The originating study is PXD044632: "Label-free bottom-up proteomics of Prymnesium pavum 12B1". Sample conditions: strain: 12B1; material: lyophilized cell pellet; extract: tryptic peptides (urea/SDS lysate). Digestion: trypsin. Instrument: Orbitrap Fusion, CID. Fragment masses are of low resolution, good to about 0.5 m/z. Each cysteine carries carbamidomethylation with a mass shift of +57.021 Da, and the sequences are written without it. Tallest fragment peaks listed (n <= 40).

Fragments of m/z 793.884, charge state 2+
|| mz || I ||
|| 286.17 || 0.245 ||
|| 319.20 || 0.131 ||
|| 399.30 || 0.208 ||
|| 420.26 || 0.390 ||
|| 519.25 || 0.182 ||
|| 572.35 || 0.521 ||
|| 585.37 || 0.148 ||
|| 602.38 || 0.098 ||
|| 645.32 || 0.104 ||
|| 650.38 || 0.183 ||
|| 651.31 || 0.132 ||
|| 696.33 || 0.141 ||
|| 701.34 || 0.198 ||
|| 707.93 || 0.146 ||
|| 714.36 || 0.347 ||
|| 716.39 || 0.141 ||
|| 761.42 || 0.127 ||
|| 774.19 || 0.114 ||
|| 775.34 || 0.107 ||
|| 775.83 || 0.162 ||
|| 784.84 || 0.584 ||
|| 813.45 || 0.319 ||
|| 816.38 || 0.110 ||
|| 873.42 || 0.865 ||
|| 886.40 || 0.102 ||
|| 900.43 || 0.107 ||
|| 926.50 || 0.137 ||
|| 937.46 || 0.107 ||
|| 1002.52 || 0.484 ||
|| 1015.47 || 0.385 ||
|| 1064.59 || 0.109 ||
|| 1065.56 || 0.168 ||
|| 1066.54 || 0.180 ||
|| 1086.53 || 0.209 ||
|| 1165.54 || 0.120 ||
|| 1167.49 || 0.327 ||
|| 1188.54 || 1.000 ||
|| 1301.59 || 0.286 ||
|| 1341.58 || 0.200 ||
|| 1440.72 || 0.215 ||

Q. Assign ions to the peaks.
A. 286.17 (b3+) | 399.30 (b4+) | 572.35 (y5+) | 585.37 (b5+) | 696.33 (b6-H2O+) | 701.34 (y6+) | 707.93 (y12++) | 714.36 (b6+) | 784.84 (precursor-H2O++) | 816.38 (y7+) | 873.42 (y8+) | 886.40 (b8+) | 1002.52 (y9+) | 1015.47 (b9+) | 1188.54 (y10+) | 1301.59 (y11+) | 1341.58 (b12+) | 1440.72 (b13+)

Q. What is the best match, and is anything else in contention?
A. TAIIWEGDEPNDVK
Confidence: secure, 99%

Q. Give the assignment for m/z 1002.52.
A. The ion at m/z 1002.52 is y9+, corresponding to the last 9 residues (EGDEPNDVK), charge 1+.

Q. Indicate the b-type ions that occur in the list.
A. b3, b4, b5, b6, b8, b9, b12 and b13.